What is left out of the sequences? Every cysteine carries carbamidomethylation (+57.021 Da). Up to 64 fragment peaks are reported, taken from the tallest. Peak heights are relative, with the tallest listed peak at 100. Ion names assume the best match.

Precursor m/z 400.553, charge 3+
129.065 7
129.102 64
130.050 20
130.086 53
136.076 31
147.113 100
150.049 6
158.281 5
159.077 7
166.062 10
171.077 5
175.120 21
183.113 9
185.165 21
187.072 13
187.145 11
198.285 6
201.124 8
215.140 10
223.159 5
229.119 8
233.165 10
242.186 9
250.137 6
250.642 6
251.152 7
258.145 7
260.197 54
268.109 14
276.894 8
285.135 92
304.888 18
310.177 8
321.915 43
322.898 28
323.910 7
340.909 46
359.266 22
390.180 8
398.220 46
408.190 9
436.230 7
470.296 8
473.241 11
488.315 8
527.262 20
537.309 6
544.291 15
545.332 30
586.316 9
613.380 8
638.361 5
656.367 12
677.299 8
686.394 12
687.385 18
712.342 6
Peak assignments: 129.10 [y1-H2O]; 130.09 [y1-NH3]; 147.11 [y1]; 159.08 [internal-GE-CO]; 187.07 [internal-GE]; 201.12 [internal-EV-CO]; 229.12 [internal-EV]; 242.19 [y2-H2O]; 251.15 [internal-HL]; 260.20 [y2]; 285.14 [b2]; 359.27 [y3]; 398.22 [b3]; 470.30 [y4-H2O]; 527.26 [b4]; 545.33 [y5]; 656.37 [y6-NH3]; 712.34 [b6]
Best hit: FHLEQGEVIK (0.99)
Calculated mass: 1198.6346 Da; Share of listed intensity explained: 53%; Neutral mass: 1198.637 Da; Order not shown by the fragments: F1-H2

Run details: The study characterises S-adenosylmethionine synthetase (PfSAMS) of Plasmodium falciparum with a conditional knockdown and proximity-dependent biotin identification (BioID). Parasite lines expressing PfSAMS fused to GFP-BirA were biotin-labelled, and biotinylated proteins from schizonts or gametocytes were enriched on streptavidin and compared with controls to define the PfSAMS interaction network. Biotin labelling (50 µM); streptavidin bead enrichment; SP3 tryptic digestion; nanoLC on HSS-T3 C18 with a 40-min gradient; Orbitrap Exploris 480 positive-mode DDA Top10; label-free quantification in MaxQuant; three technical replicates. Experimental condition: organism: Plasmodium falciparum; strain: NF54; extract: streptavidin pull-down of biotinylated proteins; method: nanoLC-MS/MS Orbitrap Exploris 480 DDA positive mode. Cleavage enzyme: trypsin. How were the ions fragmented? By HCD.